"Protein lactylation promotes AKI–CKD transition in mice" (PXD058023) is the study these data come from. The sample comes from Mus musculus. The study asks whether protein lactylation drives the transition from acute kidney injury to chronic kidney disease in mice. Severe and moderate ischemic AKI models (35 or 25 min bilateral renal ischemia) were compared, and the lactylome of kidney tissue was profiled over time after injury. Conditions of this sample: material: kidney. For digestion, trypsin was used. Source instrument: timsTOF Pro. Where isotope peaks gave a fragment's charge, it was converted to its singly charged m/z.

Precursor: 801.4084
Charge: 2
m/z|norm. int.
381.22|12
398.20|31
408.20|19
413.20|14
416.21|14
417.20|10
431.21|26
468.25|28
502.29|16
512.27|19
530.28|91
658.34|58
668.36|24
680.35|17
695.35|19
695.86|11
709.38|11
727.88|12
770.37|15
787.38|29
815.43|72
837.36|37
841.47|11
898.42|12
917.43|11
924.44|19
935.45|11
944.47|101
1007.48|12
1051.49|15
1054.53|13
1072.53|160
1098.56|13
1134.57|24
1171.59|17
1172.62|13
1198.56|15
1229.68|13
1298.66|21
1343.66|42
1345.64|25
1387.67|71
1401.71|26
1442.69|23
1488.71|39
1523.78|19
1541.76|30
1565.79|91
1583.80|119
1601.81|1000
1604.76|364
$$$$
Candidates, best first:
1. LTTDVQEFK(+72.02)SSFK	75%
2. another sequence or form	25%
Fragment annotation:
1601.81 → p
1072.53 → y8
944.47 → y7
530.28 → b5
815.43 → y6
1387.67 → y11
658.34 → b6
1488.71 → y12
787.38 → b7
468.25 → y4
431.21 → b4
668.36 → y5
1134.57 → b9
512.27 → b5-H2O
1171.59 → y9
502.29 → a5
413.20 → b4-H2O
1054.53 → y8-H2O
381.22 → y3
917.43 → b8-NH3
417.20 → int(TTDV)